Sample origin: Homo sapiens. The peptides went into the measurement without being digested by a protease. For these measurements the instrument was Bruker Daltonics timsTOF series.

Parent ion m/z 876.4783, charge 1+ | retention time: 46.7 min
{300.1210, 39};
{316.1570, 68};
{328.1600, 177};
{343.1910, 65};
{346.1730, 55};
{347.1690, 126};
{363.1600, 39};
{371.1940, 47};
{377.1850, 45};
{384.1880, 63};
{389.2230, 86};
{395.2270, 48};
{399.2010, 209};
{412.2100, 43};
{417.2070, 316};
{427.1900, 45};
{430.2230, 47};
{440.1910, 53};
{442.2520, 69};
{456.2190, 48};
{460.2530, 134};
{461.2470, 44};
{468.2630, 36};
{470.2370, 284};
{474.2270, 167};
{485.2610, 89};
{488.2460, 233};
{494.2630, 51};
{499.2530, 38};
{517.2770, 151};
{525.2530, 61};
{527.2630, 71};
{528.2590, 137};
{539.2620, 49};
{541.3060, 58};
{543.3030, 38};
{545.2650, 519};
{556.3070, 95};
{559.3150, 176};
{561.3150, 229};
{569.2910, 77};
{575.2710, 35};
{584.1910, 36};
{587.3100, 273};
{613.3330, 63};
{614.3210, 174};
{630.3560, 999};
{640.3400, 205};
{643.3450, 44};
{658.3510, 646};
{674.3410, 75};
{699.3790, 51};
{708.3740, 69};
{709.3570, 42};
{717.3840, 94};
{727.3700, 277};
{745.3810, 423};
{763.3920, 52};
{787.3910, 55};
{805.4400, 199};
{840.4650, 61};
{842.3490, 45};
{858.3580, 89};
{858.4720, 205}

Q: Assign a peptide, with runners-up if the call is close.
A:
* APFTAGLSL (very high)

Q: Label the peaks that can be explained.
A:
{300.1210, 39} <unassigned>;
{316.1570, 68} <b_3>;
{328.1600, 177} <int(PFT-H2O)>;
{343.1910, 65} <int(TAGL)>;
{346.1730, 55} <int(PFT)>;
{347.1690, 126} <unassigned>;
{363.1600, 39} <unassigned>;
{371.1940, 47} <unassigned>;
{377.1850, 45} <unassigned>;
{384.1880, 63} <unassigned>;
{389.2230, 86} <unassigned>;
{395.2270, 48} <unassigned>;
{399.2010, 209} <b_4-H2O>;
{412.2100, 43} <unassigned>;
{417.2070, 316} <b_4>;
{427.1900, 45} <unassigned>;
{430.2230, 47} <unassigned>;
{440.1910, 53} <unassigned>;
{442.2520, 69} <y_5-H2O>;
{456.2190, 48} <unassigned>;
{460.2530, 134} <a_5>;
{461.2470, 44} <unassigned>;
{468.2630, 36} <unassigned>;
{470.2370, 284} <b_5-H2O>;
{474.2270, 167} <int(PFTAG)>;
{485.2610, 89} <unassigned>;
{488.2460, 233} <b_5>;
{494.2630, 51} <unassigned>;
{499.2530, 38} <unassigned>;
{517.2770, 151} <a_6>;
{525.2530, 61} <unassigned>;
{527.2630, 71} <b_6-H2O>;
{528.2590, 137} <unassigned>;
{539.2620, 49} <unassigned>;
{541.3060, 58} <unassigned>;
{543.3030, 38} <y_6-H2O>;
{545.2650, 519} <b_6>;
{556.3070, 95} <unassigned>;
{559.3150, 176} <unassigned>;
{561.3150, 229} <y_6>;
{569.2910, 77} <unassigned>;
{575.2710, 35} <unassigned>;
{584.1910, 36} <unassigned>;
{587.3100, 273} <int(PFTAGL)>;
{613.3330, 63} <unassigned>;
{614.3210, 174} <unassigned>;
{630.3560, 999} <a_7>;
{640.3400, 205} <b_7-H2O>;
{643.3450, 44} <unassigned>;
{658.3510, 646} <b_7>;
{674.3410, 75} <unassigned>;
{699.3790, 51} <unassigned>;
{708.3740, 69} <y_7>;
{709.3570, 42} <unassigned>;
{717.3840, 94} <a_8>;
{727.3700, 277} <b_8-H2O>;
{745.3810, 423} <b_8>;
{763.3920, 52} <unassigned>;
{787.3910, 55} <unassigned>;
{805.4400, 199} <y_8>;
{840.4650, 61} <unassigned>;
{842.3490, 45} <unassigned>;
{858.3580, 89} <unassigned>;
{858.4720, 205} <precursor-H2O>

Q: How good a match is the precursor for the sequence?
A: The error is -4.8 ppm, given a calculated m/z of 876.4825.

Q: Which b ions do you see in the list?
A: b3, b4, b5, b6, b7 and b8.

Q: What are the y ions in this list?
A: y6, y7 and y8.